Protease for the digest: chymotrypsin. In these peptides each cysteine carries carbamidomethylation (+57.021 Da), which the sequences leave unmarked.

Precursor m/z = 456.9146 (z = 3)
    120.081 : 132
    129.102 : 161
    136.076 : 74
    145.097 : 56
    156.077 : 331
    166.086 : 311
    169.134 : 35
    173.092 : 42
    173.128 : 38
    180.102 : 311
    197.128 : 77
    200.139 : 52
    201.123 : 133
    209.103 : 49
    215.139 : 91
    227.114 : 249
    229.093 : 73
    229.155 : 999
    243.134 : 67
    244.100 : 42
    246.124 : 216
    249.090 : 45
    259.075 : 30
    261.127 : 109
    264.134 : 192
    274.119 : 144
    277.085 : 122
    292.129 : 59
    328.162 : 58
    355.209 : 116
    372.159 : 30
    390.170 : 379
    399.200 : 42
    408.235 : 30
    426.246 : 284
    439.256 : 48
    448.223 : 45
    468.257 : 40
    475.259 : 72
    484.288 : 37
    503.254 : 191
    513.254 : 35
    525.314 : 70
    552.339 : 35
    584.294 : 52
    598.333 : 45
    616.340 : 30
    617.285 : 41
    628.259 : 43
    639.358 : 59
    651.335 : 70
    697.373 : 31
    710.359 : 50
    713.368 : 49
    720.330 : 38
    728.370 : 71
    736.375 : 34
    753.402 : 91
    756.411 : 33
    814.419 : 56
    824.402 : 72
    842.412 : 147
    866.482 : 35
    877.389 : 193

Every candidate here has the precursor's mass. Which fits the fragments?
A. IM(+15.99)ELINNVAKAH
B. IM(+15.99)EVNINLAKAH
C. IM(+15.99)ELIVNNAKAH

Best fit: A

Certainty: high
Ions assigned: 156.077 -> y1+, 197.128 -> b2-CH4SO+, 209.103 -> y2-H2O+, 227.114 -> y2+, 261.127 -> b2+, 328.162 -> NNV internal, 355.209 -> y3+, 372.159 -> b3-H2O+, 390.170 -> b3+, 399.200 -> NNVA internal, 408.235 -> y4-H2O+, 426.246 -> y4+, 439.256 -> b4-CH4SO+, 475.259 -> a4+, 503.254 -> b4+, 525.314 -> y5+, 552.339 -> b5-CH4SO+, 598.333 -> b5-H2O+, 616.340 -> b5+, 639.358 -> y6+, 736.375 -> y7-NH3+, 753.402 -> y7+, 866.482 -> y8+